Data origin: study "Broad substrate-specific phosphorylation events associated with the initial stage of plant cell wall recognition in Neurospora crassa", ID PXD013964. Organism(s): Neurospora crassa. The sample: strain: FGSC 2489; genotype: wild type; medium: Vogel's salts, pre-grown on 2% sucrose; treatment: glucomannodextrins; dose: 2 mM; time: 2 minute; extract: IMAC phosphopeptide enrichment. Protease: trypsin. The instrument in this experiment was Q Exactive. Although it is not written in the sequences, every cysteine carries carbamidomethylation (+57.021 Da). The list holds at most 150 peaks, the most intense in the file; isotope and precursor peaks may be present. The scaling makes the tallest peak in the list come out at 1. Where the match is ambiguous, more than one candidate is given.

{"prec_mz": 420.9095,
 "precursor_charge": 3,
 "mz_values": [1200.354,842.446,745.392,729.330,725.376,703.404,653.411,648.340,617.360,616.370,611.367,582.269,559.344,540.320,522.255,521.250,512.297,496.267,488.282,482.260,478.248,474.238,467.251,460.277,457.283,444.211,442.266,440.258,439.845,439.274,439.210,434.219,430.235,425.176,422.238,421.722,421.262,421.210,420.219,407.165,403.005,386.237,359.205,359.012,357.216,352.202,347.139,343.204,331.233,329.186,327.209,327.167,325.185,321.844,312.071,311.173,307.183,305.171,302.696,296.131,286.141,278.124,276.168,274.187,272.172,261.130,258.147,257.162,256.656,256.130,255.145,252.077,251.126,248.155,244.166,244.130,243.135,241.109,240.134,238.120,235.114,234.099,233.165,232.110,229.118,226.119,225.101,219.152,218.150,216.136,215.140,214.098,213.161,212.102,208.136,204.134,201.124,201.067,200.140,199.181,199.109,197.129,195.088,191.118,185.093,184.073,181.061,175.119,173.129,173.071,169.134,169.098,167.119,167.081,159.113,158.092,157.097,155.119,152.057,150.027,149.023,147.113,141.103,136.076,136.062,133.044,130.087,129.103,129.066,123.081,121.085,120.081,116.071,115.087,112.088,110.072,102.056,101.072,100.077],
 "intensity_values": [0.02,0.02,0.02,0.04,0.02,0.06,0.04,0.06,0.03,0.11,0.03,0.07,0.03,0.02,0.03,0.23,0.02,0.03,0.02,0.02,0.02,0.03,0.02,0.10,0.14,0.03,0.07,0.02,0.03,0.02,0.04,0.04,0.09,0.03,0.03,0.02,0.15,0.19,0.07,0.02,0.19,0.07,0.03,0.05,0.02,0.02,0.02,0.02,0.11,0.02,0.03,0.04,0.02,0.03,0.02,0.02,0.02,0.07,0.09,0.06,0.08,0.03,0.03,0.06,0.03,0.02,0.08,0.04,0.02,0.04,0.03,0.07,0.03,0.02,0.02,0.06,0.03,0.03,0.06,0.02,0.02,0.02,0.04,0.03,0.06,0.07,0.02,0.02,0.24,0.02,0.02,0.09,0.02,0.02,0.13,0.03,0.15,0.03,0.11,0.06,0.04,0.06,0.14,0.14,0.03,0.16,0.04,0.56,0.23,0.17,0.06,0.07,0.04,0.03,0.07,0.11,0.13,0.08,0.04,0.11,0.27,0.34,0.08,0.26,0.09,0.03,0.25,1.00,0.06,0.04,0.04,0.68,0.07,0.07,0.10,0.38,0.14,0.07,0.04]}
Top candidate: KSLGATSGVELAK (very strong)
Modifications: none
Chemical formula: C54H97N15O19
Precursor error: -1.5 ppm
Matched intensity: 27%
Bonds covered: 10 of 12
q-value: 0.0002
Protein: Mitochondrial phosphate carrier protein (NCU05390, Q1K8S4)
Neutral mass: 1259.707 Da
Residues whose order the peaks leave open: K1-S2, L3-G4
Peak identities: immonium E 102.056, y1-H2O 129.103, y1-NH3 130.087, y1 147.113, b2-NH3 199.109, y2-H2O 200.140, y2-NH3 201.124, b2 216.136, y2 218.150, y2 13C 219.152, y3 331.233, y7-H2O^2 343.204, y7^2 352.202, b4 386.237, b5-H2O 439.274, b5-NH3 440.258, y4-H2O 442.266, b5 457.283, y4 460.277, b6-H2O 540.320, y5 559.344, y6 616.370, y7 703.404